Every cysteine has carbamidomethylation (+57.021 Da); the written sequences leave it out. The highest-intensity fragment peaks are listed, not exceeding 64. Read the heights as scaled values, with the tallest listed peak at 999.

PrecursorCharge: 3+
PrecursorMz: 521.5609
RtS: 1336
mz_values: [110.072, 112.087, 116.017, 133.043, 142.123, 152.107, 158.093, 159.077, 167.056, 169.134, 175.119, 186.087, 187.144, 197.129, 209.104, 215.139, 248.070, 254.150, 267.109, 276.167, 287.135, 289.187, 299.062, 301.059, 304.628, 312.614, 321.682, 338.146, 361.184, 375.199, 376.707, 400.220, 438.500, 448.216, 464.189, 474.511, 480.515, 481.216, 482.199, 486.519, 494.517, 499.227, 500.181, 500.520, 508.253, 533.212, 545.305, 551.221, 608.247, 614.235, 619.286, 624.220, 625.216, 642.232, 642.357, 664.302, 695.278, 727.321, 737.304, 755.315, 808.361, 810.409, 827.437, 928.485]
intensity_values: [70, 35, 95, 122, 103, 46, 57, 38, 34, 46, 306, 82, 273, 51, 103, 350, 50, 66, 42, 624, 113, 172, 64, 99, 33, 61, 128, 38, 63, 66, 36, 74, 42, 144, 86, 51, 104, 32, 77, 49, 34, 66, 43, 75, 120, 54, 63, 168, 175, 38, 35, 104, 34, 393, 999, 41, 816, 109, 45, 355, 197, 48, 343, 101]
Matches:
1) HAEGSCLISCGDTR, secure
Modified residues: only the fixed ones | Formula: C60H99N21O24S2 | Precursor mass error: -0.3 ppm | Intensity explained: 47% | Species: Paracoccus denitrificans | Residues the ladder does not order: H1-A2, G4-S5, G11-D12
Interpreted peaks: immonium H (110.072) | immonium R-NH3 (112.087) | immonium C(cam) (133.043) | y1-NH3 (158.093) | y1 (175.119) | b2 (209.104) | internal SC (248.070) | y2 (276.167) | y5^2 (304.628) | b6-H2O^2 (312.614) | b3 (338.146) | y4 (448.216) | b5-H2O (464.189) | b5 (482.199) | y5 (608.247) | a6 (614.235) | b6-H2O (624.220) | b6 (642.232) | y6 (695.278) | a7 (727.321) | b7-H2O (737.304) | b7 (755.315) | y7 (808.361)

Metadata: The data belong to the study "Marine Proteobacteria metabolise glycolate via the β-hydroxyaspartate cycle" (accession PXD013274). The sample was sourced from Paracoccus denitrificans PD1222. The sample: strain: PD1222; material: cells; time: mid-exponential phase; extract: SDS lysate, tryptic peptides (SP3). The peptides come from proteins digested with trypsin. Spectrometer: Q Exactive.